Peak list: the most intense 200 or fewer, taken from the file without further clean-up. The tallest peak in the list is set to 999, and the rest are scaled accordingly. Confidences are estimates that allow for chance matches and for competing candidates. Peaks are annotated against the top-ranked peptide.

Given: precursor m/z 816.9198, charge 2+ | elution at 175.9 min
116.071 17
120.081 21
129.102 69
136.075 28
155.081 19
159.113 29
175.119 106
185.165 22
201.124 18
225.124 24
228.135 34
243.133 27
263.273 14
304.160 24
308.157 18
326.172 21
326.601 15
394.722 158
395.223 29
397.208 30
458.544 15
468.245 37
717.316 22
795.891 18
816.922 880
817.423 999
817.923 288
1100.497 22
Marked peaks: y1+ +R (175.12); b2+ +[Gln->pyro-Glu]-QL (225.12); b3+ +T (326.17); b4+ +A (397.21); b5+ +A (468.25); b3-H2O+ (308.16); precursor++ (816.92); immonium Y (136.08); precursor++ isotope (817.42); precursor++ 2nd isotope (817.92)
Possible peptides:
* [Gln->pyro-Glu]-QLTAAYVDRENTIR [probable]
PTMs: cyclisation to pyroglutamate on the N-terminus; Monoisotopic mass: 1631.8267 Da; Precursor error: -1.0 ppm; Intensity explained: 81%; Cleavages seen: 5 of 13; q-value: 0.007; Observed mass: 1631.825 Da; Order taken from the database: Q1-L2, Y6-I13

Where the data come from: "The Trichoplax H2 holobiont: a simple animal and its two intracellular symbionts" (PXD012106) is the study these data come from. The sample material stems from Trichoplax sp. H2. The protease here was trypsin. Data were collected with HCD fragmentation on Q Exactive.